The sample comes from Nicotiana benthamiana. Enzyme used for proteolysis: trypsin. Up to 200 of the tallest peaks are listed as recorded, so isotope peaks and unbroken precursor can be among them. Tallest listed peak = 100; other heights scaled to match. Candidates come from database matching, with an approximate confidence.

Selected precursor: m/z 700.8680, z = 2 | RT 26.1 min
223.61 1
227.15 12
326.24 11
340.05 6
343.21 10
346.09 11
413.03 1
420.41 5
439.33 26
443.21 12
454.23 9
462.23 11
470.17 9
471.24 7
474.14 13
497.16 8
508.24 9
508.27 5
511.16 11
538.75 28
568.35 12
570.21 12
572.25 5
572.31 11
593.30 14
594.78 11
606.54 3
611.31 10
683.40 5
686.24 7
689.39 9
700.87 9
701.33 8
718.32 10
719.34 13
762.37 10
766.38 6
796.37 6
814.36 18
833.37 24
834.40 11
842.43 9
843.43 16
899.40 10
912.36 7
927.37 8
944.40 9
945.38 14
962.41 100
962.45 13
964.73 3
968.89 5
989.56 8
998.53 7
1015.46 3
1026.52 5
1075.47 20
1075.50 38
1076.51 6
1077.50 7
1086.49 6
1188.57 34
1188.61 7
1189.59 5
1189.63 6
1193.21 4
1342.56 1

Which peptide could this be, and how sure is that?
LVLIEDDDLNNK
Certainty: near certain

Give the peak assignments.
962.41 y8
1075.50 y9
1188.57 y10
439.33 b4
833.37 y7
945.38 y8-17
326.24 b3
594.78 y10(2+)
718.32 y6
944.40 y8-18
471.24 internal LIED
998.53 a9
1076.51 y9 isotope
1026.52 b9
683.40 b6

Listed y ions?
y6, y7, y8, y9 and y10.

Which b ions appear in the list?
b3, b4, b6 and b9.

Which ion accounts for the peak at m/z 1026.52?
m/z 1026.52 = b9; the first 9 residues (LVLIEDDDL), charge 1+.